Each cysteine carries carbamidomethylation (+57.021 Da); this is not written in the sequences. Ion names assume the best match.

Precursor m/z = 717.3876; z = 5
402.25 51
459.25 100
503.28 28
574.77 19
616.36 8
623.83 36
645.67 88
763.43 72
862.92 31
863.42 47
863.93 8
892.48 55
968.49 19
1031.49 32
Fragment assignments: 503.28: y5 | 616.36: y6 | 763.43: y7 | 892.48: y8
Candidates:
1) ILQEPHASLTEQYQALLKTEGLNIEFLADGIK - less likely
2) ILQEPHASLTEQYQALLKTEGLNIEFIADGIK - less likely

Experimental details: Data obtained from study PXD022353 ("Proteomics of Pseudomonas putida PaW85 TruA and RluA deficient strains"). The sample originates from Pseudomonas putida KT2440. Experimental condition: strain: PaW85 (KT2440 isogenic); material: whole cells; genotype: truA deletion; medium: M9 glucose + casamino acids; time: mid-log phase. Digestion: trypsin. Data were collected on LTQ Orbitrap XL.